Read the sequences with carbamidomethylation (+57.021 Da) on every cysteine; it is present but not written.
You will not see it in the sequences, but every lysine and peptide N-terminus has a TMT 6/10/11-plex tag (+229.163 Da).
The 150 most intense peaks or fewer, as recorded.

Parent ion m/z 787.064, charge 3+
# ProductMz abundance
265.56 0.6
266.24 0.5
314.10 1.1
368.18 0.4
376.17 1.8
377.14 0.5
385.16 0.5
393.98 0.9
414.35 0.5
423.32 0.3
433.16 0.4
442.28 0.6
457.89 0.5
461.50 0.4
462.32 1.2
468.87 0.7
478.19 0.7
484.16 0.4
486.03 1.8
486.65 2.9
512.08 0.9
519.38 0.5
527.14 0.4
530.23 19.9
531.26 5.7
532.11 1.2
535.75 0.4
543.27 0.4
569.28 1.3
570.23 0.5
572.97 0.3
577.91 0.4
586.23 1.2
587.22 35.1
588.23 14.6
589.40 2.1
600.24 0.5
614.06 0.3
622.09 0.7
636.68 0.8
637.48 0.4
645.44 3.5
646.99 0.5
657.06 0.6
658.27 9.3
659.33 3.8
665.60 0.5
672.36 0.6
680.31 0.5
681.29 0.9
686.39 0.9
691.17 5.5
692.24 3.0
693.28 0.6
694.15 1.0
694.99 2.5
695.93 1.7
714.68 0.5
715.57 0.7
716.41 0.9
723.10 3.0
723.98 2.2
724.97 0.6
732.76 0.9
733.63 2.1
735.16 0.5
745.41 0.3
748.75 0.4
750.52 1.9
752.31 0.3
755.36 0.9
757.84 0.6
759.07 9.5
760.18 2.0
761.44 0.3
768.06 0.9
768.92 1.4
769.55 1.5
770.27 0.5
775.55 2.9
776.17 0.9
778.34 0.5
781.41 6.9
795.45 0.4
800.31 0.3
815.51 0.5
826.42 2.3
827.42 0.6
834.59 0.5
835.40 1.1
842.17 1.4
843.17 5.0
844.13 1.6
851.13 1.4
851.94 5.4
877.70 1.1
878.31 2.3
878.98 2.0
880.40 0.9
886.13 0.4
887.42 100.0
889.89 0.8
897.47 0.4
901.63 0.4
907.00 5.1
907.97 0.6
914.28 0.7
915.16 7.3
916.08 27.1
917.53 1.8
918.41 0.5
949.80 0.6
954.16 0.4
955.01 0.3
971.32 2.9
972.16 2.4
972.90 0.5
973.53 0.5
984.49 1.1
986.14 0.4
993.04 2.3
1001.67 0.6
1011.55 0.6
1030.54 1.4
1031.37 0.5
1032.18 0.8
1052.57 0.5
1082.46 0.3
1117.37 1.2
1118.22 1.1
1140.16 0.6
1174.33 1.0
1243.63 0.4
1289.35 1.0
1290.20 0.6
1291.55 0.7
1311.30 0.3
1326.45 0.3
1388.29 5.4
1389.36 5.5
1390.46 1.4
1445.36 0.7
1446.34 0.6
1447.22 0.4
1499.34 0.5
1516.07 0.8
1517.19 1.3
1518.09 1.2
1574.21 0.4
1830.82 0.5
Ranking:
  TMGGDPQNSGDVGAGQAGPGK	99%
Mods: only the fixed ones; Formula: C91[13C]8H161N27[15N]2O35S; Intensity explained: 43%; Cleavages seen: 9 of 20; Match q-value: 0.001; Protein match: Capping protein inhibiting regulator of actin like (Cracdl, E9Q3M9); Protein's organism: Mus musculus; Measured neutral mass: 2358.170 Da; Order not shown by the fragments: T1-D5, P6-Q7, N8-D11, G15-Q16, P19-K21
Assignments: 587.22 = y4; 916.08 = b7; 530.23 = y3; 588.23 = y4 M+1; 759.07 = b14++; 658.27 = y5; 915.16 = b18++; 531.26 = y3 M+1; 691.17 = b5; 1389.36 = b12 M+1; 1388.29 = b12; 843.17 = y7; 659.33 = y5 M+1; 645.44 = b11++; 692.24 = b5 M+1; 723.10 = b13++; 971.32 = y9; 694.99 = b12++; 844.13 = y7 M+1

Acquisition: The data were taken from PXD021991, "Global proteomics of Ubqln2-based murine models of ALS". Organisms in this study: Homo sapiens and Mus musculus. Sample details: material: hippocampus; tmt channels: Ubqln2 knockout and wild type littermates mixed; method: TMT10-plex SPS-MS3, Orbitrap Fusion; fraction: 12. The peptides come from proteins digested with trypsin. Acquired with CID fragmentation. Expect fragment mass errors of up to 0.5 m/z.